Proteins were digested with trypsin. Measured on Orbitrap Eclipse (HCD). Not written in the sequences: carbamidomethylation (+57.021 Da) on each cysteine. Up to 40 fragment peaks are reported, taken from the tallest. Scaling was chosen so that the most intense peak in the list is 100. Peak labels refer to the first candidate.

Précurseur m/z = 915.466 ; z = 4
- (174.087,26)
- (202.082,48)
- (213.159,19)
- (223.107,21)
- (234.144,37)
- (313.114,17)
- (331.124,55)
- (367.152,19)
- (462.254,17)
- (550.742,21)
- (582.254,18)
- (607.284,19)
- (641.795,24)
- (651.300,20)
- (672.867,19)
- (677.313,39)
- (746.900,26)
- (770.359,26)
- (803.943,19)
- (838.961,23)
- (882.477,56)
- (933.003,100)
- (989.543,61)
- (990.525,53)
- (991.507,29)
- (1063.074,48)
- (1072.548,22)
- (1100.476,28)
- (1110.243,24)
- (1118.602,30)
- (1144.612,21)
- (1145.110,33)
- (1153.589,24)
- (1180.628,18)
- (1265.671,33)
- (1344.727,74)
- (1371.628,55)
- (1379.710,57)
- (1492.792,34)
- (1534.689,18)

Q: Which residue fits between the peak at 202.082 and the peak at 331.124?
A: The separation is 129.042, consistent with glutamate (E) at residue mass 129.043.

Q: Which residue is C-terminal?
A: Residue: lysine (K).

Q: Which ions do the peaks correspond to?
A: [(234.144, "y2"), (462.254, "y4"), (1118.602, "y10"), (1265.671, "y11"), (1379.710, "y12"), (1492.792, "y13"), (746.900, "y13++"), (838.961, "y15++"), (882.477, "y16++"), (933.003, "y17++"), (989.543, "y18++"), (1063.074, "y19++"), (1144.612, "y20++"), (1072.548, "y28+++"), (1110.243, "y29+++"), (202.082, "b2"), (331.124, "b3"), (1100.476, "b9"), (550.742, "b9++"), (607.284, "b10++"), (1371.628, "b12"), (1534.689, "b13"), (313.114, "b3-H2O"), (641.795, "b11-H2O++"), (677.313, "b12-H2O++"), (174.087, "a2"), (1145.110, "y20++ M+1")]

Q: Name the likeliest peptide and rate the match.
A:
- NSEICRPQDLSAYFLTSALLNFKSAQLEEVSK (secure)